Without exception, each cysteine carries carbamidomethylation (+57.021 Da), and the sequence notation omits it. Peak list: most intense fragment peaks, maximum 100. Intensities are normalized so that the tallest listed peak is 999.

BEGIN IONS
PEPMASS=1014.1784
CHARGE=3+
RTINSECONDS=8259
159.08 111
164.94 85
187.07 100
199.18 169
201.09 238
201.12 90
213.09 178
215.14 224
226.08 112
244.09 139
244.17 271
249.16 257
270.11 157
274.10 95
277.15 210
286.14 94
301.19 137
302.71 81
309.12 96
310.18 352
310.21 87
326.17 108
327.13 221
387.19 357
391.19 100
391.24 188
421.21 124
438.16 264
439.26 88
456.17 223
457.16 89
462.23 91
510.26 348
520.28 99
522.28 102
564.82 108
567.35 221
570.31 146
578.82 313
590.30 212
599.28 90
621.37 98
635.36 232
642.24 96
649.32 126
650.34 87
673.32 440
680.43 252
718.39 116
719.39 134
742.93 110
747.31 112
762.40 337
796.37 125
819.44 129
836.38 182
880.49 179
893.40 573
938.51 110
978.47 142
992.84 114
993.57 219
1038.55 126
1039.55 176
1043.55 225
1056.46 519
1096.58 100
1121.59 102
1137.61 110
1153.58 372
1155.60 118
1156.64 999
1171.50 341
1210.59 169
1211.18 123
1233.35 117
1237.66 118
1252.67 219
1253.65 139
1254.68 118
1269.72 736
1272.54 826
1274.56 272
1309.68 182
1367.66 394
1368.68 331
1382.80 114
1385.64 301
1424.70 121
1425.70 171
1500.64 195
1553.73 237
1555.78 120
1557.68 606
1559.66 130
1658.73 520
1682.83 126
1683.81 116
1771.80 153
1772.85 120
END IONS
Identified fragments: 310.18 -> y2 +YK, 510.26 -> y4 +AE, 673.32 -> y5 +Y, 836.38 -> y6 +Y, 893.40 -> y7 +G, 1056.46 -> y8 +Y, 1171.50 -> y9 +D, 1272.54 -> y10 +T, 1385.64 -> y11 +L, 1500.64 -> y12 +D, 1557.68 -> y13 +G, 1658.73 -> y14 +T, 1771.80 -> y15 +I, 277.15 -> b2 +YL, 391.19 -> b3 +N, 462.23 -> b4 +A, 590.30 -> b5 +Q, 718.39 -> b6 +K, 1043.55 -> b9 +PDL, 522.28 -> b9^2, 1156.64 -> b10 +L, 578.82 -> b10^2, 1269.72 -> b11 +I, 635.36 -> b11^2, 1382.80 -> b12 +I, 421.21 -> y3-H2O, 570.31 -> b10-NH3^2, 819.44 -> b15-H2O^2, 249.16 -> a2, 159.08 -> internal TG, 201.09 -> internal AE, 213.09 -> internal PD, 215.14 -> internal IT, 274.10 -> internal TGD, 286.14 -> internal GDL, 326.17 -> internal PDL, 387.19 -> internal ITGD
Proposed peptides:
- YLNAQKPDLLIITGDLTDYGYYAEYK 99%
PTMs: none; Formula: C142H210N30O44; Calculated monoisotopic mass: 3039.5117 Da; Mass error: +0.5 ppm; Protein's organism: Aquifex aeolicus

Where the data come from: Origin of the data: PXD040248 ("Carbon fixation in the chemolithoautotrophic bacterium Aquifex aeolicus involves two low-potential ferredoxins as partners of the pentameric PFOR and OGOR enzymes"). The sample was obtained from Aquifex aeolicus. Sample details: strain: VF5; material: cells; medium: SME mineral medium with H2/CO2 and thiosulfate; time: late exponential phase; extract: soluble fraction. Peptides were produced with trypsin as the protease. How were the spectra acquired? On Q Exactive, using HCD.